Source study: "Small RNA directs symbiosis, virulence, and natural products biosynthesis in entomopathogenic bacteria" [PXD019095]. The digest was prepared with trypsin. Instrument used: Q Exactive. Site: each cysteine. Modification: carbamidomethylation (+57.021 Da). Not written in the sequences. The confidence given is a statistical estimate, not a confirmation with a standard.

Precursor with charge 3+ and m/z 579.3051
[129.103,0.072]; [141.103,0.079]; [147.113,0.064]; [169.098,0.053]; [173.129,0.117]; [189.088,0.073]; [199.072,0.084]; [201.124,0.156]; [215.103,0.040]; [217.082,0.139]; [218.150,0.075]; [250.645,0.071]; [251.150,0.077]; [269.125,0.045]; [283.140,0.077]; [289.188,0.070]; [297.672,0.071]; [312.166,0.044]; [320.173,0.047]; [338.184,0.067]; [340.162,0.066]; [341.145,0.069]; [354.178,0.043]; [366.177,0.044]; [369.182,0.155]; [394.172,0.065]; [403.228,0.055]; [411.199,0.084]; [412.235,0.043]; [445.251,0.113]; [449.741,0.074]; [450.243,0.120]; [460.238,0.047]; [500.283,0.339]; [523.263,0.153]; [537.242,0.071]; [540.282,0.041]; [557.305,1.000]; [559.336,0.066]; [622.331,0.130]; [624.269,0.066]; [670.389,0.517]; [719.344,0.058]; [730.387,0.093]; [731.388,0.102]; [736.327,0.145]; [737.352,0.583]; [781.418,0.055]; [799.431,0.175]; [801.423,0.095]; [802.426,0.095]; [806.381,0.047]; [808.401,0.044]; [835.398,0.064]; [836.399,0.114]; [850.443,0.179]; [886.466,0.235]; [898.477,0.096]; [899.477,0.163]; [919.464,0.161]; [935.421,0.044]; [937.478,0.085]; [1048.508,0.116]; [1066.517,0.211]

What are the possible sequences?
LSHGQVDLSELGPNAAK [99%]

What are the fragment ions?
{"557.305": "y6", "737.352": "b7", "670.389": "y7", "500.283": "y5", "886.466": "y9", "1066.517": "b10", "850.443": "b8", "799.431": "y8", "919.464": "b9-18", "201.124": "b2", "369.182": "b7^2+", "523.263": "b5", "217.082": "internal SE", "622.331": "b6", "173.129": "a2", "1048.508": "b10-18", "937.478": "b9", "199.072": "internal SE-18", "283.140": "internal PNA", "218.150": "y2", "189.088": "internal SE-28", "129.103": "y1-18", "250.645": "y5^2+", "289.188": "y3", "338.184": "b3", "340.162": "internal GPNA", "147.113": "y1", "719.344": "b7-18", "781.418": "y8-18", "403.228": "y4", "460.238": "b9-18^2+", "320.173": "b3-18", "269.125": "internal GPN", "354.178": "internal PNAA", "540.282": "y6-17", "215.103": "internal VD"}
Further peaks fit a co-eluting peptide: HLGPDTDVPAGDIGVGGR (3+, m/z 578.29): b2 251.150, y5 445.251, y8 730.387, b7 736.327, y9 801.423, b8 835.398, y10 898.477